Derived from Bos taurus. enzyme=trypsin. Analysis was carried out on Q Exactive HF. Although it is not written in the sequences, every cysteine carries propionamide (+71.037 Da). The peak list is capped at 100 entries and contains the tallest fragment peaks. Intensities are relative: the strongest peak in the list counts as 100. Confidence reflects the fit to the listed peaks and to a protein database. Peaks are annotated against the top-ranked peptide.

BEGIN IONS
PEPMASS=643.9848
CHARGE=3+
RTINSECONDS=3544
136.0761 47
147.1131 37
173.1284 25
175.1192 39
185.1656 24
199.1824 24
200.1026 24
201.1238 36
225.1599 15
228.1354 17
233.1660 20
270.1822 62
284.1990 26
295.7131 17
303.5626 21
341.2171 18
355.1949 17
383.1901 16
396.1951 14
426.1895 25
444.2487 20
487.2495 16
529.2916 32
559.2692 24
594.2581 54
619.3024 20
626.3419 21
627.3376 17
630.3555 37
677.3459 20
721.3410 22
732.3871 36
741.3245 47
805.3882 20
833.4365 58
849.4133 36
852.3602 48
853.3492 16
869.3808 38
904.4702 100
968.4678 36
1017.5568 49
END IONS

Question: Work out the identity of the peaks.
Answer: 136.0761: imm. Y; 147.1131: y1; 173.1284: a2; 201.1238: b2; 341.2171: int. QIV; 426.1895: y7-H2O²⁺; 487.2495: b5; 594.2581: y5; 721.3410: b7; 741.3245: y6; 805.3882: y7-CH4SO; 849.4133: b8; 852.3602: y7-NH3; 869.3808: y7; 968.4678: y8

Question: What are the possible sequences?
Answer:
  VTQSAYAQIVQFGM[Oxidation]NEK | 99%